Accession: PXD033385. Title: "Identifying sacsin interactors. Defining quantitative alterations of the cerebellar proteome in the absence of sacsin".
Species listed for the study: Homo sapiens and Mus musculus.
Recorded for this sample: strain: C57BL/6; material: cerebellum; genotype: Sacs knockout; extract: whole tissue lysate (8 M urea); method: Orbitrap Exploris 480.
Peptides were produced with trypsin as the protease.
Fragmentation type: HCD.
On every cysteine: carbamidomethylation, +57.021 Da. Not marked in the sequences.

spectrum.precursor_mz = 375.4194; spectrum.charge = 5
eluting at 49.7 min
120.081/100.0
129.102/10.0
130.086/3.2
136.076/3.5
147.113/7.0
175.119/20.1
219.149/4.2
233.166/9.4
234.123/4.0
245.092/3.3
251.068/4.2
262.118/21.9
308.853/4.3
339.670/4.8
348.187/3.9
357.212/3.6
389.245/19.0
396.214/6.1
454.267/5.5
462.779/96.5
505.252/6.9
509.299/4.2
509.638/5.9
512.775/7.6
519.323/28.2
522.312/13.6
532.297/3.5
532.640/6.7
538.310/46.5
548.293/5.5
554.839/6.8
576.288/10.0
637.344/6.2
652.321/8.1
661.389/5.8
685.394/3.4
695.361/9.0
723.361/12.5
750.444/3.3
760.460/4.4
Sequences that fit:
1) IFSRFNALFVRPHIR, 99%
Monoisotopic mass: 1872.0635 Da
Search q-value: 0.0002
Measured neutral mass: 1872.061 Da
Peak labels:
120.081 imm F
462.779 y7²⁺
538.310 y13³⁺
519.323 y8²⁺
262.118 FN internal
175.119 y1
389.245 y6²⁺
522.312 y4
233.166 a2
505.252 SRFN internal
554.839 y9²⁺
509.638 y12³⁺ isotope
661.389 y5-NH3
454.267 y7-NH3²⁺
760.460 y6-NH3
308.853 y7³⁺
509.299 y12³⁺
234.123 FN-CO internal
348.187 b3
685.394 y11²⁺